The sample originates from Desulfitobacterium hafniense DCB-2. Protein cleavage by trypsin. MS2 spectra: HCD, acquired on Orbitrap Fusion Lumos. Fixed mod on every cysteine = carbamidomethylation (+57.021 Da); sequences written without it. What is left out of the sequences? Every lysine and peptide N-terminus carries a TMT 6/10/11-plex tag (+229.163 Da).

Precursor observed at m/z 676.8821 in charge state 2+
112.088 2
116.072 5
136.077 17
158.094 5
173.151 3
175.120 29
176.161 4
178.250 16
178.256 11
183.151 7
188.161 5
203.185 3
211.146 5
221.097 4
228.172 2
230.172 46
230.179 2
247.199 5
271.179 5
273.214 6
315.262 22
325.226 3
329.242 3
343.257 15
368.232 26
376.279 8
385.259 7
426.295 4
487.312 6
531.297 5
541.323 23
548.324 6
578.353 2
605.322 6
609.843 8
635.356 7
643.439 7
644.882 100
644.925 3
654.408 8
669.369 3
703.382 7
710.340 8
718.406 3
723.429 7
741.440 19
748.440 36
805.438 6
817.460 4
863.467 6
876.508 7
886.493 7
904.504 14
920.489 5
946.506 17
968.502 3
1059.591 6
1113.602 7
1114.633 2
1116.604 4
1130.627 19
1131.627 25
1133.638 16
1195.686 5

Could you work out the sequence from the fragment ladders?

The precursor is at m/z 676.8821, its charge is 2+, and its neutral mass is 1351.750 Da.

From a start of water plus a proton (19.018), the y ions read from the C-terminal end:
y1 175.120: +156.102 = R
y3 385.259: +210.139 = tentatively L/I + P, order unknown
y4 548.324: +163.065 = Y
y5 635.356: +87.032 = S
y6 748.440: +113.084 = L/I
y7 863.467: +115.027 = D
Remainder from the last y ion to MH+: 489.29 = tentatively L/I + M(+15.99), or P + Y, after taking off the terminal +229.16, order unknown

Take a proton (1.007) as the start and read the b series from the N-terminus:
b1 343.257: +342.250 = L/I with the terminal +229.16
b3 605.322: +262.065 = tentatively D + M(+15.99), or M + M, order unknown
b4 718.406: +113.084 = L/I
b5 805.438: +87.032 = S
b6 968.502: +163.064 = Y
What remains between the final b ion and the whole peptide (MH+, less water)? 366.24 = an unresolved gap

Between the cleavages of b 343.257 and y 863.467, by the precursor mass: 147.04 = M(+15.99)

Sequence with mass gaps: LM[Oxidation]DLSY{210.139}R. I and L are not distinguished.

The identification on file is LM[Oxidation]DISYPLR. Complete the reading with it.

Gap 210.139 -> PL (210.137)
The peptide's calculated mass is 1351.737 Da.

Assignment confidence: high
Annotated peaks:
175.120 y1
385.259 y3
548.324 y4
635.356 y5
748.440 y6
863.467 y7
343.257 b1
605.322 b3
718.406 b4
805.438 b5
968.502 b6
158.094 y1-NH3
271.179 y2-NH3
368.232 y3-NH3
531.297 y4-NH3
946.506 y8-CH4SO
426.295 b2-CH4SO
541.323 b3-CH4SO
654.408 b4-CH4SO
741.440 b5-CH4SO
904.504 b6-CH4SO
315.262 a1
644.882 p-CH4SO++
112.088 imm(R-NH3)
136.077 imm(Y)
230.172 intact tag